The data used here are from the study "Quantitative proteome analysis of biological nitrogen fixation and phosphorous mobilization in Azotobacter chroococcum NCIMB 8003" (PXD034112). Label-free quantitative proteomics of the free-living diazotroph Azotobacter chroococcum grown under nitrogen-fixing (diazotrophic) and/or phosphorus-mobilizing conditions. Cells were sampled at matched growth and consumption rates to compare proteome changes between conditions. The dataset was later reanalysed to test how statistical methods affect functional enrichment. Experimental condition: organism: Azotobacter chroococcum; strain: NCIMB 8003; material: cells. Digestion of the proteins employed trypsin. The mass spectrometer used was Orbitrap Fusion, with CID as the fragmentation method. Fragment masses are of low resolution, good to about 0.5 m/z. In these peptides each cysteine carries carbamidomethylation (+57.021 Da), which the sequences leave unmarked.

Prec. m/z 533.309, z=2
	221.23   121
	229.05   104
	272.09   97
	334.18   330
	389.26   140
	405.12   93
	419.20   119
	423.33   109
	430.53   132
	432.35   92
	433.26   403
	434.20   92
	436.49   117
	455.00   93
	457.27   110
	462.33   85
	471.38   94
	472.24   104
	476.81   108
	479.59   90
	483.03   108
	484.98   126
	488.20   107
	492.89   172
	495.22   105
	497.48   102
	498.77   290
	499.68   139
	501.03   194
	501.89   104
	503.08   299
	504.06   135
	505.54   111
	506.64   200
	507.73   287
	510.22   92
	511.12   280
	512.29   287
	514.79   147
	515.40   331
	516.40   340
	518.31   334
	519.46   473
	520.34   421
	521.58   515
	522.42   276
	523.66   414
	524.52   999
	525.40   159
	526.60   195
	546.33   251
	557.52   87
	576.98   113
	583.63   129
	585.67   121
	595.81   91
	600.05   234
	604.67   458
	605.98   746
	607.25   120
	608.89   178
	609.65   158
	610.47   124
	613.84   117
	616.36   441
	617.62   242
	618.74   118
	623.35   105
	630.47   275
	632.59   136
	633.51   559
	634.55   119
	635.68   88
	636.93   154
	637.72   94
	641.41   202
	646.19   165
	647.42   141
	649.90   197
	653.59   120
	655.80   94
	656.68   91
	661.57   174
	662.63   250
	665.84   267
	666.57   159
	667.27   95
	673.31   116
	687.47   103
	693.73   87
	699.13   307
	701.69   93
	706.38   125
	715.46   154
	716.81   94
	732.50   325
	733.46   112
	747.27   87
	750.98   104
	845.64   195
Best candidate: GYLVLTTGNK [almost certain]
Modifications: none
Chemical formula: C48H80N12O15
Calculated monoisotopic mass: 1064.5866 Da
Matched intensity: 20%
Bonds covered: 5 of 9
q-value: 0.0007
Neutral mass: 1064.603 Da
Annotated peaks: 334.18 -> b3; 419.20 -> y4; 433.26 -> b4; 434.20 -> b4+i; 520.34 -> y5; 524.52 -> parent-H2O^2; 546.33 -> b5; 633.51 -> y6; 634.55 -> y6+i; 732.50 -> y7; 733.46 -> y7+i; 845.64 -> y8